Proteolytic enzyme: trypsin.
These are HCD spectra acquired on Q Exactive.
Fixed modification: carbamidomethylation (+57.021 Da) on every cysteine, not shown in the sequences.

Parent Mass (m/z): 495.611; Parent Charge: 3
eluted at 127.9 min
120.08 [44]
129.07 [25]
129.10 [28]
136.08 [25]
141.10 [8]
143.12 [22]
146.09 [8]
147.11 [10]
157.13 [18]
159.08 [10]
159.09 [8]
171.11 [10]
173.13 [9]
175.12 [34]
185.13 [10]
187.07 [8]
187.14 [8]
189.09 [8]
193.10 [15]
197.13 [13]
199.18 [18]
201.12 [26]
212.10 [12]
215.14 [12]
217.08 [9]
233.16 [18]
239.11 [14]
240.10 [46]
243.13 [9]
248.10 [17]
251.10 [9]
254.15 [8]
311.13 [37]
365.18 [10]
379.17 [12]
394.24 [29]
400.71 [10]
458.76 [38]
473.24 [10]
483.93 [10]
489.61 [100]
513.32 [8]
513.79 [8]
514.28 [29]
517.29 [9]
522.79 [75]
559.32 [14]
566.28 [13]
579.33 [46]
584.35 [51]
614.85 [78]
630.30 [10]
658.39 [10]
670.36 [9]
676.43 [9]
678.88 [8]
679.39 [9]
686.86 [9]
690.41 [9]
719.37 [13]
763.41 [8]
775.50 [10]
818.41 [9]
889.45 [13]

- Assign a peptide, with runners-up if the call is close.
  {"QQALQELETIRR": "99%"}

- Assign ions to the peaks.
  y1 (175.12) | y6++ (394.24) | y7++ (458.76) | y8++ (522.79) | y9++ (579.33) | y10++ (614.85) | y11++ (678.88) | y8-H2O++ (513.79) | y8-NH3++ (514.28) | b2-H2O (239.11) | b2-NH3 (240.10) | b3-NH3 (311.13) | precursor-H2O+++ (489.61) | internal AL-CO (157.13) | internal AL (185.13) | internal TI-CO (187.14) | internal TI-H2O (197.13) | internal TI (215.14) | internal EL (243.13)

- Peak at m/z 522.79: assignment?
  mz=522.79; ion=y8++; description=the last 8 residues (QELETIRR), charge 2+

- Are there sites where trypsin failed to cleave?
  The count is 1, after R11.

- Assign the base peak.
  m/z 489.61 corresponds to precursor-H2O+++, i.e. the whole peptide after loss of water.

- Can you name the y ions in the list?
  y1, y6, y7, y8, y9, y10 and y11.